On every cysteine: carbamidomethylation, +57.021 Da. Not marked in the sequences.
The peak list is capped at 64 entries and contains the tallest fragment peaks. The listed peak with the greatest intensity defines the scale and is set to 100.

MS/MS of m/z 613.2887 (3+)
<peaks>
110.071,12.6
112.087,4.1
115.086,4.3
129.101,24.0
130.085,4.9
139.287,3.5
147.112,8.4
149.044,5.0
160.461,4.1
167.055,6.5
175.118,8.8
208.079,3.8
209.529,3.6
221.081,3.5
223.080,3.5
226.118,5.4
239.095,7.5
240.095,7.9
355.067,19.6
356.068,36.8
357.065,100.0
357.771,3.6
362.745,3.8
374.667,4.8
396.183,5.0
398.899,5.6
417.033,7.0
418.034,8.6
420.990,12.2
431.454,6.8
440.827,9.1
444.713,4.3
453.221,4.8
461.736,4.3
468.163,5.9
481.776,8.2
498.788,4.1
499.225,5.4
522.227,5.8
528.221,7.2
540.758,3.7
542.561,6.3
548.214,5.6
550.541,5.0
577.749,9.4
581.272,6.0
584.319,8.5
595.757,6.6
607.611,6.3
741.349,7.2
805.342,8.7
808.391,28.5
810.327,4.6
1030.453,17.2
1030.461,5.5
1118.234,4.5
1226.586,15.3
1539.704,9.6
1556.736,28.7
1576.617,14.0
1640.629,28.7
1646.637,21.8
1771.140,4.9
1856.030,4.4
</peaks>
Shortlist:
#1 KPTHSQEPQGPEAM[+15.9949]ER | good
Modified residues: oxidation on M14; Calculated monoisotopic mass: 1836.8425 Da; Share of listed intensity explained: 16%; Organism: Homo sapiens; Neutral mass: 1836.844 Da; Residues the ladder does not order: K1-E7, P11-E12, A13-E15
Annotation:
<peaks>
110.071,12.6 Imm-H
112.087,4.1 Imm-R-NH3
115.086,4.3 ?
129.101,24.0 ?
130.085,4.9 ?
139.287,3.5 ?
147.112,8.4 ?
149.044,5.0 ?
160.461,4.1 ?
167.055,6.5 ?
175.118,8.8 y1
208.079,3.8 ?
209.529,3.6 ?
221.081,3.5 ?
223.080,3.5 ?
226.118,5.4 ?
239.095,7.5 ?
240.095,7.9 ?
355.067,19.6 ?
356.068,36.8 ?
357.065,100.0 ?
357.771,3.6 ?
362.745,3.8 ?
374.667,4.8 y6²⁺
396.183,5.0 b7-NH3²⁺
398.899,5.6 ?
417.033,7.0 ?
418.034,8.6 ?
420.990,12.2 ?
431.454,6.8 ?
440.827,9.1 ?
444.713,4.3 b8-NH3²⁺
453.221,4.8 b8²⁺
461.736,4.3 ?
468.163,5.9 ?
481.776,8.2 ?
498.788,4.1 ?
499.225,5.4 ?
522.227,5.8 y4
528.221,7.2 ?
540.758,3.7 ?
542.561,6.3 ?
548.214,5.6 ?
550.541,5.0 ?
577.749,9.4 ?
581.272,6.0 ?
584.319,8.5 ?
595.757,6.6 ?
607.611,6.3 precursor-NH3³⁺
741.349,7.2 y7-CH4SO
805.342,8.7 y7
808.391,28.5 b7
810.327,4.6 ?
1030.453,17.2 ?
1030.461,5.5 y9
1118.234,4.5 ?
1226.586,15.3 ?
1539.704,9.6 ?
1556.736,28.7 ?
1576.617,14.0 ?
1640.629,28.7 ?
1646.637,21.8 ?
1771.140,4.9 ?
1856.030,4.4 ?
</peaks>

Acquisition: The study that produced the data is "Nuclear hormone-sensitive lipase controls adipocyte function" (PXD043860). The sample was sourced from Homo sapiens. Digestion: trypsin. MS used: Q Exactive. Charge deconvolution was applied to those fragments whose charge was readable.